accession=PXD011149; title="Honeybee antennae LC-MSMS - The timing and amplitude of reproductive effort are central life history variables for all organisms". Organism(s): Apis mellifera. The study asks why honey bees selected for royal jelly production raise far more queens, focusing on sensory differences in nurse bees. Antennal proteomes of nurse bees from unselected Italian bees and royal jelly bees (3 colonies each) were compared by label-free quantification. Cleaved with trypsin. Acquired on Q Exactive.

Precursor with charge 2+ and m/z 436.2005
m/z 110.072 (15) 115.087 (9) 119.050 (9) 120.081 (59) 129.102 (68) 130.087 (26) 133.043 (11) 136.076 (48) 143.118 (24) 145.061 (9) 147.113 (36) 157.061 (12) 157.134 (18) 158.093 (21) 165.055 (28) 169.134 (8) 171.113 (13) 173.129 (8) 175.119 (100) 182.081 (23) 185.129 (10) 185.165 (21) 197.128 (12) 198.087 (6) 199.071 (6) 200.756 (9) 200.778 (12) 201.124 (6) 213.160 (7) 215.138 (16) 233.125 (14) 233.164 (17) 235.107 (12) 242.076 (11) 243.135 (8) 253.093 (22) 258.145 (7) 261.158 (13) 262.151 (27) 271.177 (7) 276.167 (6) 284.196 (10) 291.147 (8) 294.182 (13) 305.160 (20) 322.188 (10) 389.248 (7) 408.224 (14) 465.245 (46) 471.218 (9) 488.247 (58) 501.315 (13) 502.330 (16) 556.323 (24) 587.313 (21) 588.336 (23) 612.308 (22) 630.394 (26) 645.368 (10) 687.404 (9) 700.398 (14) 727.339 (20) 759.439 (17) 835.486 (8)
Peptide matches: {"GSDFGGGFK": "near certain"}
Modifications: none
Formula: C39H54N10O13
Cleavages seen: 6 of 8
Protein match: Pro-resilin-like (102654371, A0A7M7LM82)
Protein positions: 118-126
Organism: Apis mellifera
Observed mass: 870.386 Da
Residues the ladder does not order: G1-S2
Identified fragments: 120.081 Imm-F, 129.102 y1-H2O, 130.087 y1-NH3, 145.061 b2, 147.113 y1, 233.125 y5^2, 242.076 b3-H2O, 294.182 y2, 408.224 y4, 465.245 y5, 612.308 y6, 727.339 y7